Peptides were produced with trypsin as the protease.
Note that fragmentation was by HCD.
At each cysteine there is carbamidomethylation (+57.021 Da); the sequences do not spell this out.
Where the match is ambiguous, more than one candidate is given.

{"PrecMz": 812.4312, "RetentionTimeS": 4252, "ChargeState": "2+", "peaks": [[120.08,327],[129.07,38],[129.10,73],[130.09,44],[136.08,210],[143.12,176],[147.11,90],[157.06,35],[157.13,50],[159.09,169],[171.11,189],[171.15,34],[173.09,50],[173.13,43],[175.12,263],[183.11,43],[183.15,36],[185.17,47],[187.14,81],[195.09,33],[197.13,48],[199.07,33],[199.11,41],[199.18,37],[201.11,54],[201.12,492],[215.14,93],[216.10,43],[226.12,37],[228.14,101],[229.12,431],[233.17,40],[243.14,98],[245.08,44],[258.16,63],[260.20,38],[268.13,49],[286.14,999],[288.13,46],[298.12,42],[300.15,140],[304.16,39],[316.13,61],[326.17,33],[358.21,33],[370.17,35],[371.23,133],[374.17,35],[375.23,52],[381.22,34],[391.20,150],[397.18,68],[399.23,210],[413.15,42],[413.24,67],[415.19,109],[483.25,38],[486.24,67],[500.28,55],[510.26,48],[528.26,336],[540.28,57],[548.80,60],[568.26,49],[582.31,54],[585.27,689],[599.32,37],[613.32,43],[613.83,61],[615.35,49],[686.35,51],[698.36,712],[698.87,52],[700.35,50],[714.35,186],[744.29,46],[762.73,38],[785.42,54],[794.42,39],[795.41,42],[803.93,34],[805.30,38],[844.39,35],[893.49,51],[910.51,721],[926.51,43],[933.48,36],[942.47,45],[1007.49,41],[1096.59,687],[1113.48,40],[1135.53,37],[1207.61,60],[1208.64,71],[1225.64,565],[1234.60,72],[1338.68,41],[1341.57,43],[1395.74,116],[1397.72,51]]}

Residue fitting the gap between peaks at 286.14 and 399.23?
Observed difference: 113.09. Matching residue: leucine or isoleucine (L/I). Residue mass: 113.08.

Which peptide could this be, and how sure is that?
DLGLEWVILGHSER
Certainty: 99%
Other contenders: none in contention

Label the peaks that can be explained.
| m/z | ion |
|---|---|
| 143.12 | internal LG-CO |
| 159.09 | imm(W) |
| 171.11 | internal LG |
| 175.12 | y1 |
| 195.09 | internal GH |
| 201.12 | a2 |
| 215.14 | internal LE-CO |
| 229.12 | b2 |
| 243.14 | internal LE |
| 268.13 | b3-H2O |
| 286.14 | b3 |
| 288.13 | internal EW-CO |
| 298.12 | internal EW-H2O |
| 300.15 | internal GLE |
| 304.16 | y2 |
| 316.13 | internal EW |
| 371.23 | a4 |
| 374.17 | y3-NH3 |
| 381.22 | b4-H2O |
| 391.20 | y3 |
| 399.23 | b4 |
| 413.24 | internal LGLE |
| 486.24 | internal GLEW |
| 540.28 | y9-NH3++ |
| 548.80 | y9++ |
| 585.27 | y5 |
| 613.32 | y10++ |
| 686.35 | a6 |
| 698.36 | y6 |
| 714.35 | b6 |
| 794.42 | y7-NH3 |
| 795.41 | b7-H2O |
| 910.51 | y8 |
| 926.51 | b8 |
| 1225.64 | y10 |
| 1395.74 | y12 |

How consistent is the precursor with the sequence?
m/z (calc) = 812.4281; error = +3.8 ppm.

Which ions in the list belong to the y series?
y1, y2, y3, y5, y6, y8, y9, y10 and y12.